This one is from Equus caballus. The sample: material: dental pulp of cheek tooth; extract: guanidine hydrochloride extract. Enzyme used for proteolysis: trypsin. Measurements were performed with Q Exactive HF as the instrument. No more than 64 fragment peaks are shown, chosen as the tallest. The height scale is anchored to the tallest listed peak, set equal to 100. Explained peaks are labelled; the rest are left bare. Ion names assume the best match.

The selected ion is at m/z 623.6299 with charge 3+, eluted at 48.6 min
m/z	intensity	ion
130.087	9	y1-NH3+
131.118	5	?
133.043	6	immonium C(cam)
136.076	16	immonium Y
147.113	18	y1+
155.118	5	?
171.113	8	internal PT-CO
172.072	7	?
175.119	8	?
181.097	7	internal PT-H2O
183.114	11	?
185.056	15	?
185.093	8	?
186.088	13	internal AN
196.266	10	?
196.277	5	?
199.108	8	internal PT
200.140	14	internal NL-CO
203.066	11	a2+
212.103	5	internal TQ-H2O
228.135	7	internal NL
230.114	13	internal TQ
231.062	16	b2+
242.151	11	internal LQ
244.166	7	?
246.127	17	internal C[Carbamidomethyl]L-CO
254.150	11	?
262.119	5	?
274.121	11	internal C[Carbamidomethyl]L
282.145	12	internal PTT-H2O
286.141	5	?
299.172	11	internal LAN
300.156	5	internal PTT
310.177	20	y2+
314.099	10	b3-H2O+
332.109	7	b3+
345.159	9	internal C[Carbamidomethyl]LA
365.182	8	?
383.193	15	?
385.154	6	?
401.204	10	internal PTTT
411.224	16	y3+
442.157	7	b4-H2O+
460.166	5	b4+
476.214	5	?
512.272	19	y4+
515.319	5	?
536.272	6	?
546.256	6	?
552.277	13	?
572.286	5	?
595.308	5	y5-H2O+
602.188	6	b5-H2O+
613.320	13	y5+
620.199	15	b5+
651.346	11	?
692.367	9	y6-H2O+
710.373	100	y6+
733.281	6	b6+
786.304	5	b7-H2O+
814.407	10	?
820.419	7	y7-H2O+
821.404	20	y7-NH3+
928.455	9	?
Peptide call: DDTQC[Carbamidomethyl]LANLQPTTTYK (very strong)
Share of listed intensity explained: 71%
Cleavages seen: 11 of 15
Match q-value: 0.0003
Measured neutral mass: 1867.868 Da
Residues the ladder does not order: A7-Q10